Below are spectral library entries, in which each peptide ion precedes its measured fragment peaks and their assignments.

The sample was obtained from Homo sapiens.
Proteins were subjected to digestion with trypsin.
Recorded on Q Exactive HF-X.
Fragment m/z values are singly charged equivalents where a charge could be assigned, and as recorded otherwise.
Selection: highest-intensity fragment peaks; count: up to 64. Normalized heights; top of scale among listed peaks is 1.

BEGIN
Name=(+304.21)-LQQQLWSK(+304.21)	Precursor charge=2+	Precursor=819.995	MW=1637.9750
#m/z,RelativeIntensity,annotation
110.072,0.11,
124.087,0.12,
136.076,0.10,
173.150,0.05,
175.119,0.15,
178.167,0.04,
179.170,0.05,
209.104,0.07,
230.170,0.48,
232.177,0.12,
233.180,0.19,
240.098,0.04,
257.125,0.05,internal QQ
300.444,0.05,
304.230,0.06,
305.214,0.56,whole tag
323.225,0.11,
348.257,0.05,
368.157,0.07,
376.252,0.07,
385.183,0.04,internal QQQ
388.288,0.13,
390.304,0.42,a1
418.299,1.00,b1
451.321,0.66,y1
538.353,0.41,y2
546.358,0.26,b2
553.370,0.07,
564.405,0.08,
580.363,0.11,
581.364,0.31,
646.422,0.04,a3
674.417,0.24,b3
691.442,0.06,
693.448,0.07,
694.447,0.12,
696.390,0.04,
707.391,0.04,
724.432,0.37,y3
743.428,0.06,
774.480,0.08,a4
802.475,0.48,b4
809.474,0.30,
830.460,0.22,
837.517,0.21,y4
887.564,0.09,a5
896.507,0.09,
915.560,0.37,b5
945.487,0.16,
965.576,0.09,y5
1058.570,0.12,
1073.644,0.09,a6
1093.634,0.07,y6
1101.639,0.13,b6
1188.613,0.08,
1221.630,0.06,
1464.809,0.05,
1477.786,0.09,
1478.822,0.15,
1479.800,0.14,
1481.865,0.09,
1482.845,0.21,
1484.875,0.12,
1638.992,0.46,prec
END
Posterior probability: 99%

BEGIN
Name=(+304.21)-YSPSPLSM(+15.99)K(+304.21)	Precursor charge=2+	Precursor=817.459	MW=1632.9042
#m/z,RelativeIntensity,annotation
110.072,0.11,
138.055,0.06,
173.150,0.07,
175.119,0.17,
183.149,0.08,
210.628,0.09,
230.170,0.66,
232.177,0.10,
233.180,0.21,
248.194,0.07,
276.216,0.13,
305.214,0.67,whole tag
323.225,0.12,
348.257,0.13,
374.236,0.37,
388.289,0.12,
390.304,0.10,
418.299,0.17,
440.284,0.58,a1
445.096,0.06,
451.321,0.51,y1
468.279,1.00,b1
508.343,0.12,
527.317,0.26,a2
534.359,0.31,y2-64
537.300,0.10,b2-18
555.311,0.92,b2
598.357,0.08,y2
621.391,0.53,y3-64
670.391,0.09,
675.302,0.16,
685.388,0.15,y3
696.379,0.20,
703.299,0.22,
711.403,0.26,a4
716.358,0.11,
721.386,0.08,b4-18
739.397,0.58,b4
746.341,0.28,
790.331,0.10,
831.528,0.39,y5-64
832.531,0.49,
895.529,0.16,y5
918.561,0.07,y6-64
919.563,0.09,
921.541,0.07,a6
922.540,0.09,
949.533,0.11,b6
950.536,0.14,
1008.571,0.09,
1015.613,0.60,y7-64
1037.567,0.20,
1080.613,0.09,
1103.647,0.38,
1120.604,0.10,
1166.637,0.07,y8
1266.716,0.08,
1341.755,0.06,
1408.784,0.80,
1413.791,0.71,
1415.797,0.46,
1474.726,0.09,
1478.750,0.21,
1570.922,0.80,
END
Posterior probability: 99%